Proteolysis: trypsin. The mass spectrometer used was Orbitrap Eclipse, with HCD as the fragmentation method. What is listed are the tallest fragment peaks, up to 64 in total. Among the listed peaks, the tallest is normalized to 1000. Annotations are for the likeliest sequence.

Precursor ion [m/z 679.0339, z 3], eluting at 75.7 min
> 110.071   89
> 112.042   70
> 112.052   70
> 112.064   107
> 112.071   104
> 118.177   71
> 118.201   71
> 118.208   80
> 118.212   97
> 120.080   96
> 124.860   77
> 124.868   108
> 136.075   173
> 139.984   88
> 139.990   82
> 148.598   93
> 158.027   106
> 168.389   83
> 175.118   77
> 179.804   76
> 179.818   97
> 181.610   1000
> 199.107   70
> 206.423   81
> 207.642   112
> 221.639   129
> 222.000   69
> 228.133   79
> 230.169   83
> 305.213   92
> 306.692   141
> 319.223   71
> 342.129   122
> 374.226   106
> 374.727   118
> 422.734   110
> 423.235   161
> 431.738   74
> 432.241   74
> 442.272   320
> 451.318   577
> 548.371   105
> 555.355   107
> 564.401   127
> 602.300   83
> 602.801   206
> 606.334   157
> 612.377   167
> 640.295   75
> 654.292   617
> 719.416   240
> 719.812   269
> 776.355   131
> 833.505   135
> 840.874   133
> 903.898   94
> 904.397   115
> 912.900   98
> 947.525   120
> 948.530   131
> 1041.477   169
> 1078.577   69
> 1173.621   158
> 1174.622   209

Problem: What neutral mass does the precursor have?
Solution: 2034.080 Da, found by subtracting 1.00728 from the m/z and multiplying the difference by 3.

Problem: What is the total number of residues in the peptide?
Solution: 15 residues.

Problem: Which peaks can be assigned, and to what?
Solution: 110.071 (Imm-H); 120.080 (Imm-F); 136.075 (Imm-Y); 175.118 (y1); 221.639 (b1++); 305.213 (tag ion); 306.692 (b3++); 342.129 (int(PED)); 422.734 (b5-H2O++); 431.738 (b5++); 432.241 (b5++ 13C); 442.272 (b1); 555.355 (b2); 602.300 (b8++); 606.334 (y5); 612.377 (b3); 719.416 (y6); 947.525 (y8); 948.530 (y8 13C); 1173.621 (y10); 1174.622 (y10 13C)

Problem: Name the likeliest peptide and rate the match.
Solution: [TMTpro]-HLGYSPEDIIGNIFR
Reliability: 99%

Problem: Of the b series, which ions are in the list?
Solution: b1, b2, b3, b5 and b8.

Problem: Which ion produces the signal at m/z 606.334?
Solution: The ion at m/z 606.334 is y5, corresponding to the last 5 residues (GNIFR), charge 1+.